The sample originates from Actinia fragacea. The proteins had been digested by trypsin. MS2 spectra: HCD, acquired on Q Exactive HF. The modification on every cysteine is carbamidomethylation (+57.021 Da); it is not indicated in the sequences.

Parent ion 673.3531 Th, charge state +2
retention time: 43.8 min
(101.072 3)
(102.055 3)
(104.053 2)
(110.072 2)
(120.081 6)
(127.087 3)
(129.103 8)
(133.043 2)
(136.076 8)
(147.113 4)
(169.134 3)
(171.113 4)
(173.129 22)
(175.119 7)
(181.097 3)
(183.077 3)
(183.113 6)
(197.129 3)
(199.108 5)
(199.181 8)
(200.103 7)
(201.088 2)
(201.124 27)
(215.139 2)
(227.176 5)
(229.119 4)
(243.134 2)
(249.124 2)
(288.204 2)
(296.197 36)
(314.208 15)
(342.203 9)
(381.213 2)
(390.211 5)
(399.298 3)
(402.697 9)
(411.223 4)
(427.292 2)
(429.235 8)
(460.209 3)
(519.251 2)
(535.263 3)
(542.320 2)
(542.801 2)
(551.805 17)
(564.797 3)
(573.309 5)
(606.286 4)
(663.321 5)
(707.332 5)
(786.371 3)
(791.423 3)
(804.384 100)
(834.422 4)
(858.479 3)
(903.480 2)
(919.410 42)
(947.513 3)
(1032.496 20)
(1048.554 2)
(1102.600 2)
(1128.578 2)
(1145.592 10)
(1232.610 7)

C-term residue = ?
Arginine, R.

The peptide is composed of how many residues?
A total of 12 residues.

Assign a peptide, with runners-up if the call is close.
{"ISLLDPTSESQR": "99%"}

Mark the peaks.
y7 = 804.384, y8 = 919.410, b3-H2O = 296.197, b2 = 201.124, a2 = 173.129, y9 = 1032.496, b3 = 314.208, y10 = 1145.592, LLD internal = 342.203, y7^2+ = 402.697, LL-CO internal = 199.181, SLLD internal = 429.235, y11 = 1232.610, y1 = 175.119, b2-H2O = 183.113, PT internal = 199.108, LL internal = 227.176, y6 = 707.332, y3 = 390.211, y5 = 606.286, LD internal = 229.119, PT-CO internal = 171.113, y7-H2O = 786.371, a4 = 399.298, immonium Q = 101.072, PT-H2O internal = 181.097, y8^2+ = 460.209, immonium E = 102.055, b5 = 542.320, b4 = 427.292, y4 = 519.251

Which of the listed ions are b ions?
b2, b3, b4 and b5.

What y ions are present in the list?
y1, y3, y4, y5, y6, y7, y8, y9, y10 and y11.

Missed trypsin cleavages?
None.